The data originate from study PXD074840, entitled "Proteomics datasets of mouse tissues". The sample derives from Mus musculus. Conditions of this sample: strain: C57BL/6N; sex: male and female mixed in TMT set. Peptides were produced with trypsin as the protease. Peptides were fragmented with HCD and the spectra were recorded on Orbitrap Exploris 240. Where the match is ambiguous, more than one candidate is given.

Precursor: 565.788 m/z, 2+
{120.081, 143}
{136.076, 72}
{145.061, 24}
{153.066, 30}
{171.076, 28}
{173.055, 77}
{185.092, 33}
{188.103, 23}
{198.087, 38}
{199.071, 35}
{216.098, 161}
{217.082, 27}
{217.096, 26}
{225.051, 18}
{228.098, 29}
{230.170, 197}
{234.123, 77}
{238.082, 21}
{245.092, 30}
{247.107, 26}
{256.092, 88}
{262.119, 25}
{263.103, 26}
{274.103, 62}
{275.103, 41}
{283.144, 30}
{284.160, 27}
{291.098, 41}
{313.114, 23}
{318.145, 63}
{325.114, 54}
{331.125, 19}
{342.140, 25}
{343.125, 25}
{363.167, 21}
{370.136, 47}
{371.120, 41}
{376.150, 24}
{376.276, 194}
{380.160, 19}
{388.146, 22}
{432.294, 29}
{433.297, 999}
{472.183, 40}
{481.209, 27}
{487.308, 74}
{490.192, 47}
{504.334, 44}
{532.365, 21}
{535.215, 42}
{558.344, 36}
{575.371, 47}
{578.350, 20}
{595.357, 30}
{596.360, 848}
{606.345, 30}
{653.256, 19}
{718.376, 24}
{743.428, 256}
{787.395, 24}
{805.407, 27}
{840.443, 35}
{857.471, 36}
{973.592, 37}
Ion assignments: 120.081 = Imm-F; 136.076 = Imm-Y; 145.061 = a2; 173.055 = b2; 188.103 = internal TN-CO; 198.087 = internal TN-H2O; 199.071 = internal DT-H2O; 216.098 = internal TN; 217.082 = internal DT; 230.170 = tag ion; 234.123 = internal NF-CO; 256.092 = b3-H2O; 262.119 = internal NF; 274.103 = b3; 313.114 = internal DTN-H2O; 331.125 = internal DTN; 363.167 = internal TNF; 370.136 = b4-H2O; 371.120 = b4-NH3; 376.276 = y1; 388.146 = b4; 433.297 = y2; 535.215 = b5; 578.350 = y3-H2O; 596.360 = y3; 743.428 = y4; 840.443 = y5-NH3; 857.471 = y5
Candidates, best first:
- GDTNFYGK(tmt) (confident, 99%)
Bonds covered: 6 of 7
Taxon: Mus musculus
Stretches of unproven order: G1-D2